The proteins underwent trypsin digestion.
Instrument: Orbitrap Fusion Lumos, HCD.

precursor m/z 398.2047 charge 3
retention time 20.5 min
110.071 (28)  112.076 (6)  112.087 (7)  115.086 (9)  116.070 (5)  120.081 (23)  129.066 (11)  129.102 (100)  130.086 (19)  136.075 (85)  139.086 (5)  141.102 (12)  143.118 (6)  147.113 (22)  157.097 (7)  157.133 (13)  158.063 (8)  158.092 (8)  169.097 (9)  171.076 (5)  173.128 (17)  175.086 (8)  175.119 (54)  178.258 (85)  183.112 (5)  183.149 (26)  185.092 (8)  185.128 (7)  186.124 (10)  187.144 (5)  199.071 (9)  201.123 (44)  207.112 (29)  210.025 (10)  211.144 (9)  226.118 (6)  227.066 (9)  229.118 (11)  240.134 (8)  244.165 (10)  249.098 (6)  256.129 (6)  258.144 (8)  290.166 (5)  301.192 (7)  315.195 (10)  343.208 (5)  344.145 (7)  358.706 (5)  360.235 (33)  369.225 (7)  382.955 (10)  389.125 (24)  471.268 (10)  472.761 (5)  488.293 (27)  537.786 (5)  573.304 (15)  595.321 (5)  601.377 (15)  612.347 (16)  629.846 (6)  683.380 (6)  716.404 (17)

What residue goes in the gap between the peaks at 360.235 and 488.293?
Taking the difference yields 128.058, in agreement with glutamine (Q), residue mass 128.059.

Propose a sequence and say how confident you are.
M(ox)TDLDLQGKR
How sure: high

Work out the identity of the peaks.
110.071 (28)[unknown]  112.076 (6)[unknown]  112.087 (7)[Imm-R-NH3]  115.086 (9)[unknown]  116.070 (5)[unknown]  120.081 (23)[unknown]  129.066 (11)[unknown]  129.102 (100)[unknown]  130.086 (19)[unknown]  136.075 (85)[unknown]  139.086 (5)[unknown]  141.102 (12)[unknown]  143.118 (6)[unknown]  147.113 (22)[unknown]  157.097 (7)[unknown]  157.133 (13)[unknown]  158.063 (8)[unknown]  158.092 (8)[y1-NH3]  169.097 (9)[unknown]  171.076 (5)[unknown]  173.128 (17)[unknown]  175.086 (8)[unknown]  175.119 (54)[y1]  178.258 (85)[unknown]  183.112 (5)[unknown]  183.149 (26)[unknown]  185.092 (8)[b2-CH4SO]  185.128 (7)[unknown]  186.124 (10)[unknown]  187.144 (5)[unknown]  199.071 (9)[unknown]  201.123 (44)[unknown]  207.112 (29)[unknown]  210.025 (10)[unknown]  211.144 (9)[unknown]  226.118 (6)[unknown]  227.066 (9)[unknown]  229.118 (11)[unknown]  240.134 (8)[unknown]  244.165 (10)[unknown]  249.098 (6)[unknown]  256.129 (6)[unknown]  258.144 (8)[unknown]  290.166 (5)[unknown]  301.192 (7)[y5²⁺]  315.195 (10)[unknown]  343.208 (5)[y3-NH3]  344.145 (7)[unknown]  358.706 (5)[y6²⁺]  360.235 (33)[y3]  369.225 (7)[unknown]  382.955 (10)[unknown]  389.125 (24)[unknown]  471.268 (10)[y4-NH3]  472.761 (5)[y8²⁺]  488.293 (27)[y4]  537.786 (5)[unknown]  573.304 (15)[unknown]  595.321 (5)[unknown]  601.377 (15)[y5]  612.347 (16)[unknown]  629.846 (6)[unknown]  683.380 (6)[unknown]  716.404 (17)[y6]

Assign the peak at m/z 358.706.
That's y6²⁺ at m/z 358.706, in other words the last 6 residues (DLQGKR), charge 2+.

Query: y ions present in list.
y1, y3, y4, y5, y6 and y8.

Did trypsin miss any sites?
Missed after K9; count 1.